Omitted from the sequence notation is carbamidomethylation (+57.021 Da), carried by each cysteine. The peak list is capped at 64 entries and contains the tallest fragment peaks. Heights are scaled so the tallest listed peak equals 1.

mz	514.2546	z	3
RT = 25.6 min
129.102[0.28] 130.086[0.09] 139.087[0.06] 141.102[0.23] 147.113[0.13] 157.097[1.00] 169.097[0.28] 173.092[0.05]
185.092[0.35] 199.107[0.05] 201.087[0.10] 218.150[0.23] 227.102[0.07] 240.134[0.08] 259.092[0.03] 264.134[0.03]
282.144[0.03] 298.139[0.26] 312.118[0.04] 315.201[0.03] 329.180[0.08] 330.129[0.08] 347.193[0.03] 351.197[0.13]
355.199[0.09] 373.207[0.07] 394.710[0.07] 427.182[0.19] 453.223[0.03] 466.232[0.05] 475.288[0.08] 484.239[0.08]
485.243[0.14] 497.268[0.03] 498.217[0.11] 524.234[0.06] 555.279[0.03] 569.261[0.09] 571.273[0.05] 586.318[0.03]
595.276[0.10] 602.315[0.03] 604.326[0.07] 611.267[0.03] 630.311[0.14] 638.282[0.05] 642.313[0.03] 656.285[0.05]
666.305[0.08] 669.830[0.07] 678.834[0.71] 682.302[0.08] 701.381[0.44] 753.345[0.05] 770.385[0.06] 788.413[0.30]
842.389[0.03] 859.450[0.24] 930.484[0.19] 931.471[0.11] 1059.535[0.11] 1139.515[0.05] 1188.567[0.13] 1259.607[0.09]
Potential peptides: {"SPPAEEAASPEKEAK": "99%"}
Modified residues: none | Formula: C65H105N17O26 | Precursor error: +0.2 ppm | Explained intensity: 87% | Backbone bonds with an ion: 14 of 14 | Protein match: Neurofilament heavy polypeptide (NEFH, P12036) | Protein positions: 503-517 | Observed mass: 1539.742 Da | Residues whose order the peaks leave open: none
Marked peaks: a2 at 157.097, y13++ at 678.834, y6 at 701.381, b2 at 185.092, y7 at 788.413, y1-H2O at 129.102, int(PA) at 169.097, int(PAE) at 298.139, y8 at 859.450, int(PA-CO) at 141.102, y2 at 218.150, y9 at 930.484, int(PAEE) at 427.182, y12++ at 630.311, y14+++ at 485.243, y6++ at 351.197, y1 at 147.113, y11 at 1188.567, y10 at 1059.535, int(PAEEA) at 498.217, int(AE) at 201.087, int(PEK) at 355.199, y12 at 1259.607, y1-NH3 at 130.086, int(AEE) at 330.129, y4 at 475.288, int(PEKE) at 484.239, y3-H2O at 329.180, b7 at 682.302, y7++ at 394.710, y13-H2O++ at 669.830, y5 at 604.326, int(PE) at 227.102, int(PPAEE) at 524.234, int(AE-CO) at 173.092, int(PE-CO) at 199.107, b8 at 753.345, int(AEE-H2O) at 312.118, b6 at 611.267, b3 at 282.144, int(EE) at 259.092, y3 at 347.193, b3-H2O at 264.134, int(PEKEA) at 555.279, y5-H2O at 586.318

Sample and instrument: The sample material stems from Homo sapiens. Digest: trypsin. How were the ions fragmented? By HCD.